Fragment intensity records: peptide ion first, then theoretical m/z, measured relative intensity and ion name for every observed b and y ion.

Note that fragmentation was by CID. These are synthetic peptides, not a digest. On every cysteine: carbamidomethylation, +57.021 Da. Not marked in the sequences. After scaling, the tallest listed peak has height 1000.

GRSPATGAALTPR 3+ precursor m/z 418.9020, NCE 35
#1 175.119   20 (y1)
#2 235.130   40 (b5 2+)
#3 243.655   50 (y4 2+)
#4 272.172   150 (y2)
#5 279.174   70 (y5 2+)
#6 285.653   40 (b6 2+)
#7 314.692   70 (y6 2+)
#8 343.203   50 (y7 2+)
#9 349.683   560 (b8 2+)
#10 373.219   690 (y3)
#11 385.201   860 (b9 2+)
#12 393.727   20 (y8 2+)
#13 398.215   50 (b4)
#14 441.743   1000 (b10 2+)
#15 469.252   80 (b5)
#16 486.303   630 (y4)
#17 492.267   250 (b11 2+)
#18 521.288   10 (y11 2+)
#19 540.793   50 (b12 2+)
#20 557.341   250 (y5)
#21 570.299   90 (b6)
#22 627.321   60 (b7)
#23 628.378   50 (y6)
#24 685.399   20 (y7)
#25 698.358   120 (b8)
#26 769.395   70 (b9)

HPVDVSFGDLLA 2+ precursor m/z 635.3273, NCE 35
#1 203.139   10 (y2)
#2 477.719   10 (b9 2+)
#3 534.261   280 (b10 2+)
#4 548.283   50 (b5)
#5 590.803   1000 (b11 2+)
#6 722.372   20 (y7)
#7 782.383   20 (b7)
#8 954.432   40 (b9)
#9 1067.516   170 (b10)

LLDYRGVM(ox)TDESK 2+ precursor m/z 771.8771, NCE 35
#1 234.145   59 (y2)
#2 363.187   88 (y3)
#3 579.262   59 (y5)
#4 601.280   1000 (y10 2+)
#5 658.793   118 (y11 2+)
#6 661.367   59 (b5)
#7 715.335   59 (y12 2+)
#8 726.297   88 (y6)
#9 817.457   88 (b7)
#10 882.387   59 (y8)
#11 964.492   59 (b8)
#12 1180.567   235 (b10)
#13 1309.609   235 (b11)
#14 1396.641   59 (b12)

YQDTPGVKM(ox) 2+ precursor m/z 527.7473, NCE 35
#1 166.053   80 (y1)
#2 292.129   480 (b2)
#3 294.148   200 (y2)
#4 382.186   50 (y7 2+)
#5 393.217   30 (y3)
#6 407.156   200 (b3)
#7 445.224   20 (b8 2+)
#8 446.216   50 (y8 2+)
#9 450.238   50 (y4)
#10 508.204   310 (b4)
#11 547.291   740 (y5)
#12 648.339   250 (y6)
#13 761.346   120 (b7)
#14 763.365   1000 (y7)
#15 889.441   120 (b8)
#16 891.424   30 (y8)

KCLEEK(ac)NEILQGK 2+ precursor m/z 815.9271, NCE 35
#1 289.133   70 (b2)
#2 332.193   290 (y3)
#3 401.227   20 (y7 2+)
#4 402.217   80 (b3)
#5 445.277   650 (y4)
#6 472.729   20 (b7 2+)
#7 486.280   20 (y8 2+)
#8 531.260   150 (b4)
#9 537.250   130 (b8 2+)
#10 558.361   380 (y5)
#11 593.792   80 (b9 2+)
#12 615.322   30 (y10 2+)
#13 650.334   50 (b10 2+)
#14 660.302   230 (b5)
#15 671.864   50 (y11 2+)
#16 687.404   240 (y6)
#17 714.364   50 (b11 2+)
#18 742.874   390 (b12 2+)
#19 751.880   780 (y12 2+)
#20 801.446   540 (y7)
#21 830.408   200 (b6)
#22 944.451   140 (b7)
#23 971.552   690 (y8)
#24 1073.493   480 (b8)
#25 1100.595   730 (y9)
#26 1186.577   910 (b9)
#27 1229.637   720 (y10)
#28 1299.661   1000 (b10)
#29 1342.721   630 (y11)
#30 1427.720   680 (b11)
#31 1484.741   280 (b12)
#32 1502.752   550 (y12)

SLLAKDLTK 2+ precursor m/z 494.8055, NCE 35
#1 147.113   20 (y1)
#2 201.123   250 (b2)
#3 248.160   40 (y2)
#4 314.207   150 (b3)
#5 361.245   250 (y3)
#6 385.245   90 (b4)
#7 394.747   1000 (y7 2+)
#8 451.289   90 (y8 2+)
#9 476.271   160 (y4)
#10 513.340   30 (b5)
#11 604.366   250 (y5)
#12 628.366   280 (b6)
#13 675.404   620 (y6)
#14 741.451   40 (b7)
#15 788.488   700 (y7)
#16 842.498   110 (b8)

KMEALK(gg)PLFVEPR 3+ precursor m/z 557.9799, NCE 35
#1 175.119   20 (y1)
#2 201.111   10 (y3 2+)
#3 260.143   30 (b2)
#4 272.172   360 (y2)
#5 324.179   30 (y5 2+)
#6 389.185   80 (b3)
#7 401.214   170 (y3)
#8 408.226   290 (b6 2+)
#9 429.248   1000 (y7 2+)
#10 456.752   140 (b7 2+)
#11 460.222   80 (b4)
#12 500.283   680 (y4)
#13 513.294   550 (b8 2+)
#14 550.317   170 (y8 2+)
#15 573.307   910 (b5)
#16 586.828   320 (b9 2+)
#17 606.859   20 (y9 2+)
#18 636.363   210 (b10 2+)
#19 642.377   70 (y10 2+)
#20 647.351   960 (y5)
#21 700.884   200 (b11 2+)
#22 706.898   50 (y11 2+)
#23 760.435   120 (y6)
#24 772.419   200 (y12 2+)
#25 815.444   630 (b6)
#26 857.488   910 (y7)
#27 912.497   10 (b7)
#28 1025.581   20 (b8)

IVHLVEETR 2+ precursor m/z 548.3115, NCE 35
#1 276.167   40 (y2)
#2 350.219   160 (b3)
#3 405.209   30 (y3)
#4 442.235   1000 (y7 2+)
#5 463.303   90 (b4)
#6 491.769   60 (y8 2+)
#7 534.252   120 (y4)
#8 562.371   50 (b5)
#9 633.320   250 (y5)
#10 691.414   30 (b6)
#11 746.404   230 (y6)
#12 820.456   40 (b7)
#13 883.463   100 (y7)

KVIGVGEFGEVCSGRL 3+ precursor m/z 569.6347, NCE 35
#1 228.171   20 (b2)
#2 288.203   40 (y2)
#3 296.647   130 (y5 2+)
#4 341.255   80 (b3)
#5 342.208   30 (b7 2+)
#6 345.224   160 (y3)
#7 346.181   240 (y6 2+)
#8 398.276   20 (b4)
#9 410.703   30 (y7 2+)
#10 415.742   30 (b8 2+)
#11 432.257   430 (y4)
#12 439.213   90 (y8 2+)
#13 444.253   30 (b9 2+)
#14 497.345   370 (b5)
#15 508.774   190 (b10 2+)
#16 512.748   240 (y9 2+)
#17 554.366   60 (b6)
#18 558.308   440 (b11 2+)
#19 592.287   1000 (y5)
#20 605.780   280 (y11 2+)
#21 638.324   260 (b12 2+)
#22 655.314   30 (y12 2+)
#23 681.840   160 (b13 2+)
#24 683.409   230 (b7)
#25 691.356   260 (y6)
#26 710.350   30 (b14 2+)
#27 740.367   140 (y14 2+)
#28 788.401   410 (b15 2+)
#29 789.901   180 (y15 2+)
#30 820.398   40 (y7)
#31 830.477   70 (b8)
#32 877.420   60 (y8)
#33 887.499   30 (b9)
#34 1016.541   200 (b10)
#35 1024.488   10 (y9)
#36 1115.609   60 (b11)